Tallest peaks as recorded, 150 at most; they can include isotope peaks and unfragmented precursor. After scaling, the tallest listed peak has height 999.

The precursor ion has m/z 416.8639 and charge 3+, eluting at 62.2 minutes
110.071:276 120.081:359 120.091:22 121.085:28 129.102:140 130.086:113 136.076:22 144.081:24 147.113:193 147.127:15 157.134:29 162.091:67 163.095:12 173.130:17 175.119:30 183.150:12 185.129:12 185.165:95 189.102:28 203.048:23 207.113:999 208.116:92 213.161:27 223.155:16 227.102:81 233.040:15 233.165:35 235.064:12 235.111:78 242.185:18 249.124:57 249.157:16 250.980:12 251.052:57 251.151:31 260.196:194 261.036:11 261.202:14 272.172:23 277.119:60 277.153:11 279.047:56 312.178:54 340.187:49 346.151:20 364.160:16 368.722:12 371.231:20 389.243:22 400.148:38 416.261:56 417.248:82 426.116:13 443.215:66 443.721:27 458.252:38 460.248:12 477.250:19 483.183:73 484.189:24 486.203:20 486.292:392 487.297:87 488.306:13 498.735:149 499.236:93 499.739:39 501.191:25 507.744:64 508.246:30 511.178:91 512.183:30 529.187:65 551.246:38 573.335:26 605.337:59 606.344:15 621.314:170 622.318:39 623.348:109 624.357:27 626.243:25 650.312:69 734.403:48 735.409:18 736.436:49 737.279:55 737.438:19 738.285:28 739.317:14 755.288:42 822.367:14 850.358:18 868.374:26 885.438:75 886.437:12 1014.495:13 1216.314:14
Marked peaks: 110.07 (H immonium) | 120.08 (F immonium) | 121.09 (F immonium iso1) | 129.10 (y1-H2O) | 130.09 (y1-NH3) | 147.11 (y1) | 207.11 (a2) | 208.12 (a2 iso1) | 223.16 (LH-CO internal) | 227.10 (PE internal) | 235.11 (b2) | 242.19 (y2-H2O) | 249.12 (FE-CO internal) | 251.05 (EC[Methylthio]-CO internal) | 251.15 (LH internal) | 260.20 (y2) | 261.04 (EC[Methylthio]-H2O internal) | 261.20 (y2 iso1) | 277.12 (FE internal) | 279.05 (EC[Methylthio] internal) | 312.18 (y5^2) | 340.19 (PEI internal) | 346.15 (HPE-H2O internal) | 364.16 (HPE internal) | 368.72 (y6^2) | 371.23 (y3-H2O) | 389.24 (y3) | 400.15 (C[Methylthio]LH internal) | 426.12 (FEC[Methylthio] internal) | 443.22 (y7^2) | 443.72 (y7^2 iso1) | 486.29 (y4) | 487.30 (y4 iso1) | 498.74 (y8-H2O^2) | 499.24 (y8-H2O^2 iso1) | 499.74 (y8-H2O^2 iso2) | 507.74 (y8^2) | 508.25 (y8^2 iso1) | 529.19 (EC[Methylthio]LH internal) | 605.34 (y5-H2O) | 606.34 (y5-H2O iso1) | 623.35 (y5) | 624.36 (y5 iso1) | 626.24 (b5) | 736.44 (y6) | 737.44 (y6 iso1) | 885.44 (y7) | 886.44 (y7 iso1) | 1014.50 (y8)
Leading candidate: SFEC[Methylthio]LHPEIK, probability 99%
Calculated mass: 1247.5679 Da
Precursor mass error: +1.6 ppm
Matched intensity: 73%
Cleavages seen: 8 of 9
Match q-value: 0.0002
Species: Rattus norvegicus
Stretches of unproven order: S1-F2

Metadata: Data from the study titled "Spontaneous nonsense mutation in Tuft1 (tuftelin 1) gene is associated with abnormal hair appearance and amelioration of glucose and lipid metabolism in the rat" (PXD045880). Organism: Rattus norvegicus. Experimental condition: strain: BXH6 recombinant inbred; material: liver; genotype: wild type. Digestion protease: trypsin. Setup: Orbitrap Exploris 480, HCD.